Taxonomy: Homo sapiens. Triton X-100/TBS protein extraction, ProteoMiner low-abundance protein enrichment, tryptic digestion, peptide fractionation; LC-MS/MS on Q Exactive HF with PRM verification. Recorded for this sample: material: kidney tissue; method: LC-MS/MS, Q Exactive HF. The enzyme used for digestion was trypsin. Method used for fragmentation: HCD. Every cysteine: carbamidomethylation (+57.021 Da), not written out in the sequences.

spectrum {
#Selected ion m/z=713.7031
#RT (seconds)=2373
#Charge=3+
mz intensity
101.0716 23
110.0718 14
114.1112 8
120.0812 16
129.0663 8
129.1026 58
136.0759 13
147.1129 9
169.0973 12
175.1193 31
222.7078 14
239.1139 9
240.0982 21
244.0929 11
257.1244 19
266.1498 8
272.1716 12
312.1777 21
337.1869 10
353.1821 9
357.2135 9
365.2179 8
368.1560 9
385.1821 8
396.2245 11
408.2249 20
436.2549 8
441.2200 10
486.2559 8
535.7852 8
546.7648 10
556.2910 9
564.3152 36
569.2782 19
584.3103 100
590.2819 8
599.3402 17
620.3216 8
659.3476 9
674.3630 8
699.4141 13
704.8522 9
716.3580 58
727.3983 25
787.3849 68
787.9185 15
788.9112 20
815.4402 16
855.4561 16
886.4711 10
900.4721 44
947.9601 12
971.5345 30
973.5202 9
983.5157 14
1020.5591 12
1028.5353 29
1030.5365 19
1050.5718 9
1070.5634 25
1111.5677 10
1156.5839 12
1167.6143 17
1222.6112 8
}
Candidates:
1. KVEELQQQQQLAFQEHR, probability 0.99
Mods: none | Formula: C92H147N29O30 | Calculated mass: 2138.0869 Da | Explained intensity: 37% | Protein match: Coiled-coil domain-containing protein 57 (CCDC57, Q2TAC2) | Protein positions: 112-128 | Protein's organism: Homo sapiens | Measured neutral mass: 2138.087 Da | Residues whose order the peaks leave open: K1-E3, A12-F13
Peak assignments: {"101.0716": "Q immonium", "110.0718": "H immonium", "120.0812": "F immonium", "175.1193": "y1+", "312.1777": "y2+", "357.2135": "b3+", "385.1821": "int(QQQ)", "441.2200": "y3+", "486.2559": "b4+", "556.2910": "b9++", "569.2782": "y4+", "599.3402": "b5+", "620.3216": "b10++", "727.3983": "b6+", "787.3849": "y6+", "855.4561": "b7+", "900.4721": "y7+", "947.9601": "y15-NH3++", "983.5157": "b8+", "1028.5353": "y8+", "1111.5677": "b9+", "1156.5839": "y9+", "1222.6112": "b10-NH3+"}